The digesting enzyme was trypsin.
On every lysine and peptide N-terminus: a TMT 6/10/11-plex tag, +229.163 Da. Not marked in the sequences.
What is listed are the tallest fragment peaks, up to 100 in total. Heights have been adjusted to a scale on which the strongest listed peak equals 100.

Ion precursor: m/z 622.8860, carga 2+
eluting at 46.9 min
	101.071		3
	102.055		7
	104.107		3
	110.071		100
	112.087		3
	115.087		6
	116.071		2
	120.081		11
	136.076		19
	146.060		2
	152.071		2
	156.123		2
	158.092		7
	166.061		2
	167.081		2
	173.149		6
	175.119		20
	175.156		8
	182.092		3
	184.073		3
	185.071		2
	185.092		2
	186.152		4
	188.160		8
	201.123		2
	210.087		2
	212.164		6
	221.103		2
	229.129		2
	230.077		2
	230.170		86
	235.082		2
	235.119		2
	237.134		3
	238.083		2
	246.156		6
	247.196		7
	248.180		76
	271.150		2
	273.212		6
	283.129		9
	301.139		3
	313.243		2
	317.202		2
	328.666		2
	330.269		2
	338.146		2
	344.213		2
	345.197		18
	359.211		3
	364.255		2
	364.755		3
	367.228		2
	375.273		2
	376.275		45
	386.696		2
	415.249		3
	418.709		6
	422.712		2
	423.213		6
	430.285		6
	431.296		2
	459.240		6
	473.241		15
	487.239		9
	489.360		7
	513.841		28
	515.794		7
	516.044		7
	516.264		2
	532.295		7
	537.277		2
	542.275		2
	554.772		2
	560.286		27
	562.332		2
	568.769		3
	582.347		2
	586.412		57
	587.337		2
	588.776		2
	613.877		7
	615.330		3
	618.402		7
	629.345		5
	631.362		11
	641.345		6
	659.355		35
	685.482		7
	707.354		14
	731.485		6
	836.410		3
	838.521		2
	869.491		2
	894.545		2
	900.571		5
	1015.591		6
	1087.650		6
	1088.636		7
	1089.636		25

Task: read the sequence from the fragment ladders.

The precursor, m/z 622.8860 with charge state 2+, has neutral mass 1243.757 Da.

We read the y series from the C-terminus, starting from water plus a proton (19.018):
y1 376.275: +357.257 = K(+229.16)
y2 489.360: +113.085 = L/I
y3 586.412: +97.052 = P
y4 685.482: +99.070 = V
y6 900.571: +215.089 = a gap that fits N + T, or Q + S (order open)
Subtract the last y ion from the whole peptide (MH+): 344.19 = D with the terminal +229.16

From a start of one proton (1.007), the b ions read from the N-terminal end:
b1 345.197: +344.190 = D with the terminal +229.16
b2 459.240: +114.043 = N
b3 560.286: +101.046 = T
b4 659.355: +99.069 = V
b6 869.491: +210.136 = a gap that fits L/I + P (order open)
Last b ion to whole peptide (MH+, less water): 357.26 = K(+229.16)

The sequence assigned to this spectrum is DNTVPLK, and its computed mass is 1243.754 Da. The steps do not tell L from I, so the letters chosen there are not shown by the ladders.

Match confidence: 0.95
Annotation: 230.170 is whole tag, 317.202 is a1, 345.197 is b1, 376.275 is y1, 459.240 is b2, 489.360 is y2, 532.295 is a3, 542.275 is b3-H2O, 560.286 is b3, 586.412 is y3, 613.877 is p-H2O++, 631.362 is a4, 641.345 is b4-H2O, 659.355 is b4, 685.482 is y4, 869.491 is b6, 900.571 is y6